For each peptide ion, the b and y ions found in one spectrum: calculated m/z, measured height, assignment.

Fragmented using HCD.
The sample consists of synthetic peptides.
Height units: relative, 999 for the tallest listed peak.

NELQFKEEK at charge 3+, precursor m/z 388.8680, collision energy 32
147.113	880	y1
244.093	161	b2
267.150	149	y4^2
276.155	617	y2
340.684	652	y5^2
404.714	333	y6^2
405.198	712	y3
461.256	337	y7^2
533.293	584	y4
680.361	999	y5
808.420	196	y6

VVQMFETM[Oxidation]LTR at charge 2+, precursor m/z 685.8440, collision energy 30
175.119	120	y1
199.144	423	b2
276.167	163	y2
319.171	7	y5^2
327.203	828	b3
389.251	110	y3
457.226	80	y7^2
458.243	89	b4
522.746	11	y8^2
536.286	114	y4
586.776	73	y9^2
605.312	15	b5
636.310	27	y10^2
637.334	439	y5
766.376	523	y6
913.445	999	y7
1044.485	918	y8
1172.544	532	y9
1271.612	25	y10

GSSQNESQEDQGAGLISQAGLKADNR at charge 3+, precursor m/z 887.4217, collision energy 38
145.061	147	b2
175.119	150	y1
232.093	58	b3
289.162	999	y2
360.151	46	b4
387.217	21	y7^2
404.189	110	y3
422.735	45	y8^2
474.194	48	b5
475.226	320	y4
486.765	27	y9^2
530.281	136	y10^2
586.823	55	y11^2
603.237	39	b6
603.321	273	y5
671.875	42	y13^2
716.405	69	y6
735.905	30	y15^2
773.426	385	y7
799.934	26	y16^2
844.464	350	y8
857.448	23	y17^2
972.522	167	y9
1029.514	19	y20^2
1059.554	631	y10
1172.638	310	y11
1285.722	48	y12
1342.744	196	y13
1413.781	58	y14
1470.802	123	y15
1598.861	30	y16

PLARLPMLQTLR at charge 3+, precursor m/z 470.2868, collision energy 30
175.119	98	y1
211.144	109	b2
219.645	42	b4^2
276.187	56	b5^2
288.203	16	y2
324.713	118	b6^2
389.251	123	y3
390.233	65	b7^2
438.282	25	b4
446.775	22	b8^2
517.309	285	y4
551.366	73	b5
564.340	17	y9^2
599.858	716	y10^2
630.393	190	y5
656.400	999	y11^2
761.434	34	y6
779.460	162	b7
858.487	58	y7
892.544	44	b8

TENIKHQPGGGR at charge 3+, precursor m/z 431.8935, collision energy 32
175.119	452	y1
231.098	228	b2
346.183	236	y4
426.222	361	b7^2
443.236	999	y5
532.291	172	y10^2
571.295	187	y6
708.354	356	y7

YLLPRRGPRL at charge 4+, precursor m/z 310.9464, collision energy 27
132.102	9	y1
284.516	170	y7^3
299.693	10	y5^2
322.210	623	y8^3
359.905	999	y9^3
426.270	69	y7^2
442.277	20	y4
482.812	32	y8^2

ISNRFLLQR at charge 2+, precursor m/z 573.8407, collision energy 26
175.119	999	y1
201.123	114	b2
303.178	72	y2
416.262	145	y3
471.267	184	b4
473.783	131	y7^2
486.785	101	b8^2
517.299	99	y8^2
529.346	90	y4
618.336	60	b5
676.414	352	y5
731.420	272	b6
844.504	345	b7
972.562	757	b8